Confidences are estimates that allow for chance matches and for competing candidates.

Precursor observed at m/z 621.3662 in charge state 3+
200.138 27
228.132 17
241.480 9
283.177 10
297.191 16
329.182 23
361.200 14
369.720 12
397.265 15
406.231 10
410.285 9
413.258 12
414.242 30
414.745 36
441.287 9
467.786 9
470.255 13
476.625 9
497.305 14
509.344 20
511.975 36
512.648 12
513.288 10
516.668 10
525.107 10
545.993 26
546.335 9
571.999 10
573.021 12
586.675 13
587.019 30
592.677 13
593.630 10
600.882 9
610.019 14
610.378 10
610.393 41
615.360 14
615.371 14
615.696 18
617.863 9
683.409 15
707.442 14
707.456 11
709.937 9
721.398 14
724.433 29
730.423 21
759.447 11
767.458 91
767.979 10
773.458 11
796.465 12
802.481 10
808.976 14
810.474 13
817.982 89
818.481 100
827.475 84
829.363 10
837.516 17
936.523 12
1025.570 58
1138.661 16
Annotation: 200.138 (a2) | 228.132 (b2) | 283.177 (internal PGK) | 297.191 (internal PAK) | 329.182 (b3) | 414.242 (y9^2) | 467.786 (b9^2) | 509.344 (internal PAKVI) | 511.975 (y16^3) | 513.288 (y11^2) | 615.360 (precursor-18^3) | 615.696 (precursor-17^3) | 683.409 (y14^2) | 709.937 (y15-18^2) | 724.433 (b7) | 730.423 (y8) | 767.458 (y16^2) | 808.976 (y17-18^2) | 817.982 (y17^2) | 818.481 (y17^2 iso1) | 827.475 (y9) | 837.516 (b8) | 1025.570 (y11) | 1138.661 (y12)
Match: NITPAKVIPTPGKKGAAQA (strong)
Mods: none
Matched intensity: 59%
Bond coverage: 8 of 18
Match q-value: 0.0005
Organism: Mus musculus

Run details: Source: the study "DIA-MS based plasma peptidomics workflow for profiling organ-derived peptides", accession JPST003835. Source organism: Mus musculus. No protease digestion was performed before the peptides were measured. Acquisition instrument: timsTOF HT.